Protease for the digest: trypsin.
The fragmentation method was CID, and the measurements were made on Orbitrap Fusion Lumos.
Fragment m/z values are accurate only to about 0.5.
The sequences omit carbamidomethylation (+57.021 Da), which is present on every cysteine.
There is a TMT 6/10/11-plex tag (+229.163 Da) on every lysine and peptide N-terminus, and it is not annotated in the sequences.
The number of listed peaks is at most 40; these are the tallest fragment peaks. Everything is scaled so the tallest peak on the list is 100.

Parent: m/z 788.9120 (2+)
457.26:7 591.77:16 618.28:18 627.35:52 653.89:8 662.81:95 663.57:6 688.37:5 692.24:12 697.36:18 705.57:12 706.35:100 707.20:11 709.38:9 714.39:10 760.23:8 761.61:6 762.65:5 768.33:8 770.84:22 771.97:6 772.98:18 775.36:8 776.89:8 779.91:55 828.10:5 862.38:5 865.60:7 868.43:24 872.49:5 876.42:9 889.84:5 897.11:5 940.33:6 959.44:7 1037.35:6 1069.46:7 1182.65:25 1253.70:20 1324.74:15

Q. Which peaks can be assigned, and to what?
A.
618.28	b4
688.37	b5-NH3
705.57	b5
709.38	y8
779.91	precursor-H2O++
868.43	b6
872.49	y9
959.44	y10
1069.46	b9
1182.65	b10
1253.70	b11
1324.74	b12

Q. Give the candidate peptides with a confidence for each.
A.
1. IGAFSYGSGLAASF (confident, 99%)

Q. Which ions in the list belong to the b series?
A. b4, b5, b6, b9, b10, b11 and b12.

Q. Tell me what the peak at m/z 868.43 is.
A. m/z 868.43 is identified as b6, representing the first 6 residues (IGAFSY), charge 1+.

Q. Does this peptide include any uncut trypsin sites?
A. No missed cleavages.